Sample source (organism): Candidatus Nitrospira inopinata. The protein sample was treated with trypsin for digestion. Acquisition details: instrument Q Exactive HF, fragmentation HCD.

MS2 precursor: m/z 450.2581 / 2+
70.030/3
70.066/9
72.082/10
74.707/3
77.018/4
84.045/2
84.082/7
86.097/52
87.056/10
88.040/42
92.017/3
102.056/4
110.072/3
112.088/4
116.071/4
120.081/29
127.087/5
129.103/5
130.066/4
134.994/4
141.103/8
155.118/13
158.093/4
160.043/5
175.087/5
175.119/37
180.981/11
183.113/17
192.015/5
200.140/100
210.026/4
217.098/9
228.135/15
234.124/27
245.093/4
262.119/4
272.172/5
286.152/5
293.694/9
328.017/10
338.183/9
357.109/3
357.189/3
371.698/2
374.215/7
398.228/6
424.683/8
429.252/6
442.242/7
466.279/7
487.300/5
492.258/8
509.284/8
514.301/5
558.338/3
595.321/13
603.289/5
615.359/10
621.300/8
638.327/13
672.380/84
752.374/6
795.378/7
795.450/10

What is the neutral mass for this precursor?
(m/z − 1.00728) × 2 = 898.502 Da.

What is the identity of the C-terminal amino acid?
Arginine [R].

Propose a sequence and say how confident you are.
NIGGALAQR (confidence 99%)

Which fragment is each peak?
ion	m/z
y1	175.119
y3	374.215
y4	487.300
y5	558.338
y6	615.359
y7	672.380
b2	228.135
y1-NH3	158.093
y2-NH3	286.152
y3-NH3	357.189
a1	87.056
a2	200.140
immonium Q-NH3	84.045
immonium L/I	86.097
immonium R-NH3	112.088

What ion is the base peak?
The ion a2 accounts for m/z 200.140: the first 2 residues (NI), charge 1+, minus CO.

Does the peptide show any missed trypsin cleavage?
Count: 0.